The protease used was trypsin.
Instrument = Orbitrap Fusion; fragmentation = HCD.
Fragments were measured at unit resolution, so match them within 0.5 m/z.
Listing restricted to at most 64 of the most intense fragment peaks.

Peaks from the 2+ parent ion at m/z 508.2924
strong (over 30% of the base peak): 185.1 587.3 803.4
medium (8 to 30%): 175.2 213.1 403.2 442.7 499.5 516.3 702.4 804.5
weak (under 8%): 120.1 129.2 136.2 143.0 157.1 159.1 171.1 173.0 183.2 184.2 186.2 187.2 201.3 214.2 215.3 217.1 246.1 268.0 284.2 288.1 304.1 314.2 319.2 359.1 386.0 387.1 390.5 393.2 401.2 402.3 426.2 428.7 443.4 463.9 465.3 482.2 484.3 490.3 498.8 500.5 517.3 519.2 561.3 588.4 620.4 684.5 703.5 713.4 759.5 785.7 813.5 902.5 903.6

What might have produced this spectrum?
LVTDALVER
Confidence in the match: near certain

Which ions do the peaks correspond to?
[(175.2, "y1"), (304.1, "y2"), (403.2, "y3"), (516.3, "y4"), (587.3, "y5"), (702.4, "y6"), (803.4, "y7"), (902.5, "y8"), (213.1, "b2"), (314.2, "b3"), (157.1, "y1-18"), (442.7, "y8-18^2"), (482.2, "b5-18"), (185.1, "a2"), (813.5, "a8"), (499.5, "parent-18^2"), (517.3, "y4 M+1"), (588.4, "y5 M+1"), (703.5, "y6 M+1"), (804.5, "y7 M+1"), (903.6, "y8 M+1")]

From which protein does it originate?
Glycine--tRNA ligase beta subunit (glyS, B7KUK7), residues 28 to 36 (shared; other genes: 1).

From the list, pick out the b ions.
b2 and b3.